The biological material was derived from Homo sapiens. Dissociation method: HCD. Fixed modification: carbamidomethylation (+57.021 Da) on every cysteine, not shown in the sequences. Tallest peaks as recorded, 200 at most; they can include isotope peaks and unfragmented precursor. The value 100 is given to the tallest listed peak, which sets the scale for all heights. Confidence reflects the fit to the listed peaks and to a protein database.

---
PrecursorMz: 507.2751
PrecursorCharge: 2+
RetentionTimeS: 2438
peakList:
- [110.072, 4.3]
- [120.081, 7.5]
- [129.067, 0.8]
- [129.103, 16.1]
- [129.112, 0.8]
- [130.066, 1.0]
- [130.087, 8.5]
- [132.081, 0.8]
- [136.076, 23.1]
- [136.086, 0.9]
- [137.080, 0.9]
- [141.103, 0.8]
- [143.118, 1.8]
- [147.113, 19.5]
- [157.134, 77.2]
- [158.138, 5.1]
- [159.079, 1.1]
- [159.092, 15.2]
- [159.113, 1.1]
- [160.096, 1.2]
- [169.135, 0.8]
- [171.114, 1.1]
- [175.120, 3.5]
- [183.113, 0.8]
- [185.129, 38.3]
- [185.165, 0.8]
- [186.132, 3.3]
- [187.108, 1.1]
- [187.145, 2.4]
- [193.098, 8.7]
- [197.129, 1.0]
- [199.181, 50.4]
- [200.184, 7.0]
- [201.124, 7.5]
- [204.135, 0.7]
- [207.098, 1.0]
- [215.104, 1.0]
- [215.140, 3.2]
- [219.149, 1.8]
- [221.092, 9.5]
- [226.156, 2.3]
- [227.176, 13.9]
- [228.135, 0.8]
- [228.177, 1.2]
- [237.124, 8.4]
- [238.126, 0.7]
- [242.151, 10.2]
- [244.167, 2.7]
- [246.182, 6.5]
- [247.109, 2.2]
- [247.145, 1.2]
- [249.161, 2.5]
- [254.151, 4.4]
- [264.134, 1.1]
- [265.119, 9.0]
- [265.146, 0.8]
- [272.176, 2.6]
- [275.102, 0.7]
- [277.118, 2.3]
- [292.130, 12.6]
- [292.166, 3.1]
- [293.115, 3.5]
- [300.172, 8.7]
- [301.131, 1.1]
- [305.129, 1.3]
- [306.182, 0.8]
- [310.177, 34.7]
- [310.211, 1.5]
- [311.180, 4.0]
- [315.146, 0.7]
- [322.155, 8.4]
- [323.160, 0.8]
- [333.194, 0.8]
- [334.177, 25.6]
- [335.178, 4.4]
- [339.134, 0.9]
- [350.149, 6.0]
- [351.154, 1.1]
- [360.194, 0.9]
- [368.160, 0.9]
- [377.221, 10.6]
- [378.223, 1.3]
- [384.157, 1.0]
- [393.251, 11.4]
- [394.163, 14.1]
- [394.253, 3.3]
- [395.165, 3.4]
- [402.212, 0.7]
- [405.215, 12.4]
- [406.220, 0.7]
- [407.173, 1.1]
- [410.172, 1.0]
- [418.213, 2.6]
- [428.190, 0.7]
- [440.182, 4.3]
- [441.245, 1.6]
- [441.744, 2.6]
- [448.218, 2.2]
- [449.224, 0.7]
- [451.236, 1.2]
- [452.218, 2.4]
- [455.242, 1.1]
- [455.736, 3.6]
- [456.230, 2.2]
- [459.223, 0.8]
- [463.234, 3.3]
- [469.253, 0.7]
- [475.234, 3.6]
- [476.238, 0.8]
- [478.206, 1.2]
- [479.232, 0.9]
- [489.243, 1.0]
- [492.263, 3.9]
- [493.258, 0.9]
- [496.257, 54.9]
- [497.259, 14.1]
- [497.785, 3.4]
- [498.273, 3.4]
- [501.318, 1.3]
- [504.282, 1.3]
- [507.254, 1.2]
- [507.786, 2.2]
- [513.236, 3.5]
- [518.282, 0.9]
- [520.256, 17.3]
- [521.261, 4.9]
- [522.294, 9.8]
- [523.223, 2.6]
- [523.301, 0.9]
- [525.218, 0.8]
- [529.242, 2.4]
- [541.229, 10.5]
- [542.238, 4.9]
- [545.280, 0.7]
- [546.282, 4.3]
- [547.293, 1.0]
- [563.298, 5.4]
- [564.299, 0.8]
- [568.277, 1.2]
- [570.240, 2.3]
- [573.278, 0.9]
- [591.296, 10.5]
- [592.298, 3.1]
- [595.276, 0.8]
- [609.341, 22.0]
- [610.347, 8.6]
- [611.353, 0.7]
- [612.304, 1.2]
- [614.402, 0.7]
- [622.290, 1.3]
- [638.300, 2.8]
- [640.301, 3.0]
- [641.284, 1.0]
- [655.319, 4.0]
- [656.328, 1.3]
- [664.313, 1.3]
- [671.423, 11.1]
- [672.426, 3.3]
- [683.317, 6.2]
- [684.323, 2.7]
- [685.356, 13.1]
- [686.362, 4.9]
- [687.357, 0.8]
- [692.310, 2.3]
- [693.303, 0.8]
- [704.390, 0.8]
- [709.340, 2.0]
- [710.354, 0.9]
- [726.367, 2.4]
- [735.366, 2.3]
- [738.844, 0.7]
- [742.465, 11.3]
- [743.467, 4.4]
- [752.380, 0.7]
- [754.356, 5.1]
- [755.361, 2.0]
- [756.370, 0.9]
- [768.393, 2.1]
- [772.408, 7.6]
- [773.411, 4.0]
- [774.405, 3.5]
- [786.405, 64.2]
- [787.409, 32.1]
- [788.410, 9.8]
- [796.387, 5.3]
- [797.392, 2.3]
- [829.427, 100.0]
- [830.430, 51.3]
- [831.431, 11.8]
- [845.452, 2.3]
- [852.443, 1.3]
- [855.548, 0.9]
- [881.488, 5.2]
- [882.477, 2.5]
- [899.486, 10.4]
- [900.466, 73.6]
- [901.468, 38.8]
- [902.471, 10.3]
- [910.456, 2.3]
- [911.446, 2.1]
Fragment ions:
int AG: 129.067
y(1)-H2O: 129.103
y(1)-NH3: 130.087
Y immonium: 136.076
Y immonium 13C: 137.080
y(1): 147.113
a(2): 157.134
a(2) 13C: 158.138
W immonium: 159.092
W immonium 13C: 160.096
b(2): 185.129
b(2) 13C: 186.132
int GY-CO: 193.098
int GY: 221.092
b(3): 242.151
int IW-CO: 272.176
int AGY: 292.130
y(2)-H2O: 292.166
int IW: 300.172
y(2): 310.177
y(2) 13C: 311.180
int WY-CO: 322.155
int WY-CO 13C: 323.160
int GYI: 334.177
int GYI 13C: 335.178
int WY: 350.149
int WY 13C: 351.154
a(4): 377.221
a(4) 13C: 378.223
b(4): 405.215
b(4) 13C: 406.220
int YIW: 463.234
y(3)-NH3: 479.232
y(3): 496.257
y(3) 13C: 497.259
prec-H2O++: 498.273
int GYIW: 520.256
int GYIW 13C: 521.261
y(4): 609.341
y(4) 13C: 610.347
y(4) 13C2: 611.353
y(5): 772.408
y(5) 13C: 773.411
y(6): 829.427
y(6) 13C: 830.430
y(6) 13C2: 831.431
y(7): 900.466
y(7) 13C: 901.468
y(7) 13C2: 902.471
Peptide: LAGYIWYK
Probability: 99%
Formula: C52H72N10O11 | Calculated mass: 1012.5382 Da | Matched intensity: 58% | Cleavages seen: 7 of 7